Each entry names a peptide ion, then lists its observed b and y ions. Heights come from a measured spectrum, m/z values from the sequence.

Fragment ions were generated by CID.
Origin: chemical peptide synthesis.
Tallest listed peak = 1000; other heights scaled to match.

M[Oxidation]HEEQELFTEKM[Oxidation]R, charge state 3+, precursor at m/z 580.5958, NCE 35
175.119=16 = y1; 225.628=24 = y3²⁺; 272.097=2 = b4²⁺
285.102=158 = b2; 290.150=4 = y4²⁺; 322.154=55 = y2
336.126=7 = b5²⁺; 340.673=93 = y5²⁺; 400.648=35 = b6²⁺
414.144=158 = b3; 414.208=158 = y6²⁺; 450.249=115 = y3
457.190=42 = b7²⁺; 470.750=196 = y7²⁺; 530.724=31 = b8²⁺
535.271=91 = y8²⁺; 543.187=76 = b4; 599.300=80 = y9²⁺
663.822=201 = y10²⁺; 671.245=33 = b5; 680.340=305 = y5
709.816=5 = b11²⁺; 728.343=1000 = y11²⁺; 783.334=27 = b12²⁺
796.872=216 = y12²⁺; 800.288=287 = b6; 827.408=183 = y6
913.372=171 = b7; 940.492=38 = y7; 1060.440=42 = b8
1069.535=8 = y8; 1161.488=2 = b9; 1197.593=1 = y9
1290.531=33 = b10; 1418.626=8 = b11

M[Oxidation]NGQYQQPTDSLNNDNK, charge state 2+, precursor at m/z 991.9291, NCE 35
319.107=8 = b3; 376.183=20 = y3; 447.166=41 = b4
460.209=3 = y8²⁺; 490.226=38 = y4; 559.260=5 = y10²⁺
604.269=106 = y5; 610.229=51 = b5; 623.289=6 = y11²⁺
687.318=16 = y12²⁺; 717.353=53 = y6; 738.288=86 = b6
804.385=224 = y7; 861.390=65 = y15²⁺; 866.346=311 = b7
918.411=22 = y16²⁺; 919.412=90 = y8; 963.399=6 = b8
1020.459=24 = y9; 1064.447=23 = b9; 1117.512=1000 = y10
1179.474=102 = b10; 1245.571=158 = y11; 1266.505=15 = b11
1373.629=81 = y12; 1379.590=41 = b12; 1493.633=32 = b13
1536.693=106 = y13; 1607.675=18 = b14; 1664.751=8 = y14
1721.773=24 = y15; 1722.702=61 = b15; 1835.815=1 = y16
1836.745=7 = b16

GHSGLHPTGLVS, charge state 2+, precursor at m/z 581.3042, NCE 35
195.088=45 = b2; 205.118=19 = y2; 282.120=17 = b3
318.202=1 = y3; 339.141=2 = b4; 343.672=1 = b7²⁺
375.224=3 = y4; 394.196=2 = b8²⁺; 412.237=2 = y8²⁺
422.707=12 = b9²⁺; 452.225=21 = b5; 476.271=3 = y5
479.249=263 = b10²⁺; 484.264=1 = y10²⁺; 528.783=1000 = b11²⁺
552.793=10 = y11²⁺; 573.324=125 = y6; 589.284=49 = b6
686.337=4 = b7; 710.383=21 = y7; 787.385=10 = b8
823.467=8 = y8; 844.406=9 = b9; 880.489=54 = y9
957.490=77 = b10; 967.521=119 = y10; 1056.558=9 = b11

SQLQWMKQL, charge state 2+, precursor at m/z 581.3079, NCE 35
216.098=273 = b2; 260.152=187 = y4²⁺; 260.160=187 = y2
329.182=160 = b3; 353.191=49 = y5²⁺; 388.255=452 = y3
417.221=1 = y6²⁺; 451.731=107 = b7²⁺; 457.241=171 = b4
473.763=46 = y7²⁺; 515.761=1000 = b8²⁺; 519.296=241 = y4
537.792=28 = y8²⁺; 643.320=189 = b5; 705.375=368 = y5
774.360=510 = b6; 833.434=170 = y6; 902.455=558 = b7
946.518=281 = y7; 1030.514=150 = b8; 1074.576=1 = y8

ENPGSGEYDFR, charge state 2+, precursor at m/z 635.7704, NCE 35
244.093=30 = b2; 322.187=36 = y2; 365.164=1 = y5²⁺
393.674=1 = y6²⁺; 398.167=4 = b4; 437.190=41 = y7²⁺
437.214=41 = y3; 485.199=13 = b5; 514.228=1000 = y9²⁺
542.221=10 = b6; 571.249=70 = y10²⁺; 600.278=86 = y4
671.263=8 = b7; 729.320=21 = y5; 786.342=116 = y6
834.326=4 = b8; 873.374=43 = y7; 930.395=11 = y8
949.353=13 = b9; 1027.448=154 = y9; 1096.422=6 = b10
1141.491=2 = y10

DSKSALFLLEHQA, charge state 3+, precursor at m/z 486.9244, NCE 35
166.084=1 = b3²⁺; 178.090=1 = y3²⁺; 203.066=22 = b2
218.114=55 = y2; 245.119=13 = b5²⁺; 299.153=240 = y5²⁺
301.661=20 = b6²⁺; 331.161=68 = b3; 355.695=351 = y6²⁺
375.195=263 = b7²⁺; 418.193=150 = b4; 429.229=240 = y7²⁺
431.737=1000 = b8²⁺; 488.279=3 = b9²⁺; 489.230=3 = b5
521.290=3 = y9²⁺; 552.800=82 = b10²⁺; 564.806=7 = y10²⁺
597.299=693 = y5; 602.314=175 = b6; 621.330=134 = b11²⁺
628.854=27 = y11²⁺; 672.370=11 = y12²⁺; 685.359=276 = b12²⁺
710.383=139 = y6; 749.383=450 = b7; 857.452=13 = y7
862.467=392 = b8; 975.551=2 = b9; 1041.573=1 = y9
1104.594=1 = b10

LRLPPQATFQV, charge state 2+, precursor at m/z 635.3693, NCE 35
246.145=72 = y2; 270.192=146 = b2; 289.195=1 = b5²⁺
353.224=4 = b6²⁺; 383.277=157 = b3; 388.742=12 = b7²⁺
393.213=60 = y3; 439.266=76 = b8²⁺; 480.329=35 = b4
494.261=57 = y4; 512.801=110 = b9²⁺; 565.298=49 = y5
576.830=1000 = b10²⁺; 578.827=6 = y10²⁺; 693.357=4 = y6
705.441=112 = b6; 776.478=174 = b7; 790.409=33 = y7
877.525=192 = b8; 887.462=178 = y8; 1000.546=208 = y9
1024.594=257 = b9; 1152.652=5 = b10; 1156.647=1 = y10